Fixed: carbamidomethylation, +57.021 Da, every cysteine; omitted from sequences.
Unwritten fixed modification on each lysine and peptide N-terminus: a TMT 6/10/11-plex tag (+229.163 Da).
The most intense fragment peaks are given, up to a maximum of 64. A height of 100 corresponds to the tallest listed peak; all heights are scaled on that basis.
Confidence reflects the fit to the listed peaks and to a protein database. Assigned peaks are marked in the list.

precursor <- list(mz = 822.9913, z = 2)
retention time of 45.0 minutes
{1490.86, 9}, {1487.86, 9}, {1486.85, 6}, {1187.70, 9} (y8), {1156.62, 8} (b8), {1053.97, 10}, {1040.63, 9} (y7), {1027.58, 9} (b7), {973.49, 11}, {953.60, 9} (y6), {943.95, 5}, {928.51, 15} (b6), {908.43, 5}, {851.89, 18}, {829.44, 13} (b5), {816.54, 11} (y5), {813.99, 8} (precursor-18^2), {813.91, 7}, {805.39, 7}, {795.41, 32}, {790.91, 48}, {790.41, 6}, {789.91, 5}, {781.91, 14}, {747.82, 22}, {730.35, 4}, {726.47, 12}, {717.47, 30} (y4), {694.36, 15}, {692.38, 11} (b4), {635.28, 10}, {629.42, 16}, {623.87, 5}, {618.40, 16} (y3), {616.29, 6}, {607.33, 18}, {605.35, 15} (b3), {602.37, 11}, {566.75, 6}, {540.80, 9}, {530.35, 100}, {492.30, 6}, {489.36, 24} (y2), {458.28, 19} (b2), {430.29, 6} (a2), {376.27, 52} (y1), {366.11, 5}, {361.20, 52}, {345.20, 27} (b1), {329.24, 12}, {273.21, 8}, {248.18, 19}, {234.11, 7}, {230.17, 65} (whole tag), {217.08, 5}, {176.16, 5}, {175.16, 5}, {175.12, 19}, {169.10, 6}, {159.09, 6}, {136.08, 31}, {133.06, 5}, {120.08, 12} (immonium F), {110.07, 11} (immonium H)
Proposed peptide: DIFSHVVELK (confident, 99%)
Formula: C71[13C]8H127N15[15N]2O20 | Matched intensity: 38% | Source protein: ABC transporter ATP-binding protein (livF, A0A6P1ZLG7) | Protein's organism: Oceanidesulfovibrio marinus | Neutral mass: 1643.968 Da | Order not shown by the fragments: none

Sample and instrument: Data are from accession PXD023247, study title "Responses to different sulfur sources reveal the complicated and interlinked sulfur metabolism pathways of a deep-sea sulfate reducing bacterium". This one is from Oceanidesulfovibrio marinus. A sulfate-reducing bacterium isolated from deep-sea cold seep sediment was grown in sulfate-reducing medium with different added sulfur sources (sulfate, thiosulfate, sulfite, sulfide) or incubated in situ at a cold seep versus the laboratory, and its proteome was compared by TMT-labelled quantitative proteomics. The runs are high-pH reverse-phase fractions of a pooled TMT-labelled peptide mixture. Sample details: run type: fraction series; strain: CS1; material: cells. Proteolysis: trypsin. The fragmentation method was HCD, and the measurements were made on Q Exactive Plus.